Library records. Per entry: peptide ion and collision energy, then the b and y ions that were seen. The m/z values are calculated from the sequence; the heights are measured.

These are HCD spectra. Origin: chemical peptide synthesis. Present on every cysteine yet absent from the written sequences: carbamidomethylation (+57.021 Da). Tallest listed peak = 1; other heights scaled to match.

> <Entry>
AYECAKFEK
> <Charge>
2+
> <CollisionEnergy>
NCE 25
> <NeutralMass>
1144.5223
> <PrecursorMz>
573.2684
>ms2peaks
147.113: 0.270 <y1>
235.108: 0.600 <b2>
276.155: 0.070 <y2>
364.150: 0.140 <b3>
391.697: 0.050 <y6(2+)>
423.224: 0.180 <y3>
456.218: 0.480 <y7(2+)>
524.181: 0.050 <b4>
537.750: 0.530 <y8(2+)>
551.319: 0.100 <y4>
595.218: 0.080 <b5>
622.356: 0.210 <y5>
723.313: 0.040 <b6>
782.387: 0.610 <y6>
870.381: 0.090 <b7>
911.429: 1.000 <y7>
999.424: 0.270 <b8>
1074.492: 0.040 <y8>

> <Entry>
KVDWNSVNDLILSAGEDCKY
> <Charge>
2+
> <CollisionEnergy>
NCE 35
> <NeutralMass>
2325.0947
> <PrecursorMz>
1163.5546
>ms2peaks
182.081: 0.059 <y1>
228.171: 0.088 <b2>
310.176: 0.573 <y2>
343.198: 0.426 <b3>
470.207: 0.912 <y3>
529.277: 0.235 <b4>
585.234: 0.426 <y4>
643.320: 0.162 <b5>
714.276: 0.103 <y5>
730.352: 0.147 <b6>
771.298: 0.720 <y6>
829.420: 0.235 <b7>
842.335: 0.544 <y7>
929.367: 1.000 <y8>
943.463: 0.147 <b8>
1042.451: 0.779 <y9>
1058.490: 0.382 <b9>
1155.535: 0.250 <y10>
1171.574: 0.265 <b10>
1268.619: 0.147 <y11>
1284.658: 0.265 <b11>
1383.646: 0.044 <y12>
1397.742: 0.103 <b12>
1497.689: 0.044 <y13>

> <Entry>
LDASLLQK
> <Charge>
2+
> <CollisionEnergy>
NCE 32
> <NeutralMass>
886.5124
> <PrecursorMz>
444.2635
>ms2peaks
147.113: 0.120 <y1>
229.118: 0.600 <b2>
275.171: 0.360 <y2>
300.155: 0.050 <b3>
387.187: 0.210 <b4>
388.255: 0.360 <y3>
500.271: 0.140 <b5>
501.340: 0.180 <y4>
588.372: 0.320 <y5>
659.409: 0.850 <y6>
774.436: 1.000 <y7>